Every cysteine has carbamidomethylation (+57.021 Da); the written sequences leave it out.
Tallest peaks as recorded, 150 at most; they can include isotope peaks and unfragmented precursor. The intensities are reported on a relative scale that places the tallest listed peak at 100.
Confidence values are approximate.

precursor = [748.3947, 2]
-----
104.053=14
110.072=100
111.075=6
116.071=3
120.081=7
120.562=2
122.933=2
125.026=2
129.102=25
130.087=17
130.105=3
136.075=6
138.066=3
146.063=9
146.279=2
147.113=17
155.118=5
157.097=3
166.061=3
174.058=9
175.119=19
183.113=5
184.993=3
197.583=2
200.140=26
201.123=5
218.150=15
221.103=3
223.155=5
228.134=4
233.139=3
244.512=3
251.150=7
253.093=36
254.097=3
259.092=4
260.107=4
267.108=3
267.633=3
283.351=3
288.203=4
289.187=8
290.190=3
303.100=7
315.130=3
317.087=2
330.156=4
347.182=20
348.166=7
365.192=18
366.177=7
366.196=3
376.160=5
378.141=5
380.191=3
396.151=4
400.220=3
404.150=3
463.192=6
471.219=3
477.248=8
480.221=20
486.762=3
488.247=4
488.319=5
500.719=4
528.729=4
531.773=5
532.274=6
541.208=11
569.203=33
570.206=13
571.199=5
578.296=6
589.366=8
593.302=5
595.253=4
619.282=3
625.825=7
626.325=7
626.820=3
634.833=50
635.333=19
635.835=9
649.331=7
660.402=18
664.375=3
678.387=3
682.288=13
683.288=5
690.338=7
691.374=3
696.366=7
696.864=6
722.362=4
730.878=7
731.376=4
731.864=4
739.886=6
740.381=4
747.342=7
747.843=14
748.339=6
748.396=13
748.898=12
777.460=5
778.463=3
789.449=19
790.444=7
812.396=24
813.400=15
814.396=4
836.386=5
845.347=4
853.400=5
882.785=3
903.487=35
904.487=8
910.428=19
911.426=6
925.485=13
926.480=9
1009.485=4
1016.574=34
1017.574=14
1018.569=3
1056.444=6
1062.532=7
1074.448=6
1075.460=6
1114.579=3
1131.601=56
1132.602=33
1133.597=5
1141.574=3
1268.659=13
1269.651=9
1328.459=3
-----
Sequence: NLHDLNEATSLIR [99%]
Mods: none | Calculated mass: 1494.7791 Da | Matched intensity: 54% | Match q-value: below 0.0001 | Source protein: T-complex protein 1 subunit theta (cct8, A0A8C4F819) | Residues: 199-211 | Organism: Dicentrarchus labrax
Annotation: 175.119 is y1 | 288.203 is y2 | 488.319 is y4 | 589.366 is y5 | 660.402 is y6 | 789.449 is y7 | 903.487 is y8 | 1016.574 is y9 | 1131.601 is y10 | 1268.659 is y11 | 634.833 is y11(2+) | 691.374 is y12(2+) | 228.134 is b2 | 365.192 is b3 | 480.221 is b4 | 593.302 is b5 | 836.386 is b7 | 1114.579 is y10-NH3 | 625.825 is y11-H2O(2+) | 626.325 is y11-NH3(2+) | 347.182 is b3-H2O | 348.166 is b3-NH3 | 463.192 is b4-NH3 | 200.140 is a2 | 739.886 is precursor-NH3(2+) | 748.396 is precursor(2+) | 183.113 is int SL-H2O | 201.123 is int SL | 223.155 is int LH-CO | 251.150 is int LH | 253.093 is int HD | 315.130 is int NEA | 366.177 is int LHD | 110.072 is imm(H) | 111.075 is imm(H) iso1 | 254.097 is int HD iso1 | 366.196 is b3 iso1 | 635.333 is y11(2+) iso1 | 635.835 is y11(2+) iso2 | 740.381 is precursor-NH3(2+) iso1 | 748.898 is precursor(2+) iso1 | 904.487 is y8 iso1 | 1017.574 is y9 iso1 | 1018.569 is y9 iso2 | 1132.602 is y10 iso1 | 1133.597 is y10 iso2

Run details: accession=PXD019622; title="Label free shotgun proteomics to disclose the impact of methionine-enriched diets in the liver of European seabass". Material from Dicentrarchus labrax was analysed. Conditions of this sample: material: liver; time: 85 days of feeding. Enzymatic digestion was performed using trypsin. Tandem mass spectra were obtained on Q Exactive.